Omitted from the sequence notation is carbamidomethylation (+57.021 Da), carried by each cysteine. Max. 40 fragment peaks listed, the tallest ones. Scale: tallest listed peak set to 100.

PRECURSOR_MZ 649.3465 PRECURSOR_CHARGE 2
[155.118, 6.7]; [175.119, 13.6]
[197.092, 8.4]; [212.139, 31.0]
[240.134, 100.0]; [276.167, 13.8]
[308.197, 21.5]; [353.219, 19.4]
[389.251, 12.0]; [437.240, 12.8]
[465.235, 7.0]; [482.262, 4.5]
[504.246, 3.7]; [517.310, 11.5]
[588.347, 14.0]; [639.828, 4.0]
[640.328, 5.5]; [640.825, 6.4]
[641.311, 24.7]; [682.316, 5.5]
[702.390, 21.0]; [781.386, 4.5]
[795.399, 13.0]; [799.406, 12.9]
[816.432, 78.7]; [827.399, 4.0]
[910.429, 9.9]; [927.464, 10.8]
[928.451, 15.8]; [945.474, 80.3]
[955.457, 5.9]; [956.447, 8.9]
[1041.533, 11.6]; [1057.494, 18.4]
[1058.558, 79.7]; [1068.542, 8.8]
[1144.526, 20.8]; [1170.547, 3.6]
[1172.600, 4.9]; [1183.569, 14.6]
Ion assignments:
y_1	175.119
y_2	276.167
y_3	389.251
y_4	517.310
y_5	588.347
y_6	702.390
y_7	816.432
y_8	945.474
y_9	1058.558
y_10	1172.600
b_2	240.134
b_3	353.219
b_4	482.262
b_7	781.386
y_7-NH3	799.406
y_8-H2O	927.464
y_8-NH3	928.451
y_9-NH3	1041.533
b_4-NH3	465.235
a_2	212.139
Peptide: (+26.02)-VNLENNAQITR
Certainty: very likely
Competing matches: none
Modified residues: an acetaldehyde adduct on the N-terminus | Theoretical neutral mass: 1296.6786 Da | Error: -0.1 ppm | Matched intensity: 73% | Backbone bonds with an ion: 10 of 10 | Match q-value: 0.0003 | Protein match: RemA (remA, A5FLS4) | Position in protein: 1421-1431 | Protein's organism: Flavobacterium johnsoniae | Precursor neutral mass: 1296.678 Da | Order not shown by the fragments: none

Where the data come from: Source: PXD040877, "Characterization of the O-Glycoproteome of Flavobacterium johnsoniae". This sample is of Flavobacterium johnsoniae UW101 origin. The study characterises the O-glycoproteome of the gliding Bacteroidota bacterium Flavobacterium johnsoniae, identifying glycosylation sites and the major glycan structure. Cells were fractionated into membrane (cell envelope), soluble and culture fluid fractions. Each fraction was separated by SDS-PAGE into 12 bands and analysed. Conditions of this sample: strain: UW101; extract: SDS-PAGE gel bands, trypsin digest. Cleavage enzyme: trypsin. The experiment used Orbitrap Fusion Lumos as its mass spectrometer.